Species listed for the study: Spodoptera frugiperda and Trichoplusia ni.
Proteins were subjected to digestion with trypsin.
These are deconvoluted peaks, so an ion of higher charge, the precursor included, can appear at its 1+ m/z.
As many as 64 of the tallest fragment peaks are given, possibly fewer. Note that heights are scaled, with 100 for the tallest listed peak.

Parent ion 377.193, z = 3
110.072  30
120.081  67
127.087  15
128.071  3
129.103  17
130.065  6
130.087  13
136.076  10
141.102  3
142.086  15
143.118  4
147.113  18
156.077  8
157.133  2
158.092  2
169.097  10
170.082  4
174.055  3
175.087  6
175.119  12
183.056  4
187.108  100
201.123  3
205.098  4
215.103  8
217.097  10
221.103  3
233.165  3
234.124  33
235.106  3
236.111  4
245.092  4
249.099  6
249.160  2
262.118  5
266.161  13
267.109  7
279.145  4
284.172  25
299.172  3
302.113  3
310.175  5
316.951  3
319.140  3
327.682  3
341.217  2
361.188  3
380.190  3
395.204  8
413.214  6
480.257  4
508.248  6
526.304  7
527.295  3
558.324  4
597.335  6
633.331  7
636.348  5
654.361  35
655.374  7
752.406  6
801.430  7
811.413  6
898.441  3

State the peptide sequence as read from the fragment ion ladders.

The precursor m/z of 377.193 at charge 3+ translates to a neutral mass of 1128.557 Da.

Beginning at water plus a proton (19.018), read the y ions from the C-terminus:
y1 147.113: +128.095 = K
y2 284.172: +137.059 = H
y3 413.214: +129.042 = E
y4 526.304: +113.090 = L/I
y5 597.335: +71.031 = A
y6 654.361: +57.026 = G
y7 801.430: +147.069 = F
Going from the last y ion to the whole peptide (MH+): 328.13 = a stretch of undetermined residues

What the steps support is [328.13 Da]FGALEHK; they leave the rest open. Any L could be I.

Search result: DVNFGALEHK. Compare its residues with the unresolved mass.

328.13 = DVN (calculated 328.138)
Calculated mass 1128.556 Da; observed 1128.557 Da.

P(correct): 99%
Annotation:
immonium H	110.072
immonium F	120.081
y1-18	129.103
y1-17	130.087
y1	147.113
a2	187.108
internal FG	205.098
b2	215.103
internal NF-28	234.124
internal EH-18	249.099
internal NF	262.118
y2-18	266.161
internal EH	267.109
y2	284.172
y5^2	299.172
internal NFG	319.140
y6^2	327.682
internal VNF	361.188
y3-18	395.204
y3	413.214
y4	526.304
y5	597.335
y6-18	636.348
y6	654.361
y7	801.430
y8-17	898.441